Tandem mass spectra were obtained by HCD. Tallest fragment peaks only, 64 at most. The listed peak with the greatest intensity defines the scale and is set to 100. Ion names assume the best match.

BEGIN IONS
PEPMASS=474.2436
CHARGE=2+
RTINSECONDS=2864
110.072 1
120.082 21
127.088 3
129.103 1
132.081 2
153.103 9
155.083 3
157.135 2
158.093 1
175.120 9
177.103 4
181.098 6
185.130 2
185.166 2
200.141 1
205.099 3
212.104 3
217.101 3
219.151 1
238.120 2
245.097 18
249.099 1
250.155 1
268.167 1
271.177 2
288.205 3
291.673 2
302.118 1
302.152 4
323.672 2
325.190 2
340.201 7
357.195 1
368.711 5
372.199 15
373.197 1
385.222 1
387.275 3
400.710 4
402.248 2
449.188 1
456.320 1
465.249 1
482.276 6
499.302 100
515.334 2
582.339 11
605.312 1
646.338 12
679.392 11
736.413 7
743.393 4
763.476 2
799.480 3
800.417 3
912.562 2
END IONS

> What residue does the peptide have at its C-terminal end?
R, that is, arginine.

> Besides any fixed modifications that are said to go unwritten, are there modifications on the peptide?
Affirmative: oxidation on M4.

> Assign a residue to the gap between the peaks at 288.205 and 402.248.
The two peaks differ by 114.043; this matches asparagine (N), residue mass 114.043.

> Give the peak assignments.
120.082: imm(F); 127.088: internal-GP-CO; 155.083: internal-GP; 158.093: y1-NH3+; 175.120: y1+; 177.103: a2+; 205.099: b2+; 212.104: internal-PN; 217.101: internal-PM[Oxidation]-CO; 245.097: internal-PM[Oxidation]; 250.155: y4++; 271.177: y2-NH3+; 288.205: y2+; 291.673: y5-CH4SO++; 302.118: internal-GPM[Oxidation]; 302.152: b3+; 323.672: y5++; 325.190: internal-PNL; 340.201: y6-CH4SO++; 368.711: y7-CH4SO++; 372.199: y6++; 385.222: y3-NH3+; 400.710: y7++; 402.248: y3+; 449.188: b4+; 482.276: y4-NH3+; 499.302: y4+; 582.339: y5-CH4SO+; 646.338: y5+; 679.392: y6-CH4SO+; 736.413: y7-CH4SO+; 743.393: y6+; 800.417: y7+

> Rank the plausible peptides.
{"FGPM[Oxidation]PNLR": "99%"}

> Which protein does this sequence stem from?
Leucine-rich repeat-containing protein 15 (LRRC15, Q8TF66), residues 289 to 296.

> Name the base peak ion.
m/z: 499.302 | Ion: y4+ | Description: the last 4 residues (PNLR), charge 1+

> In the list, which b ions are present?
b2, b3 and b4.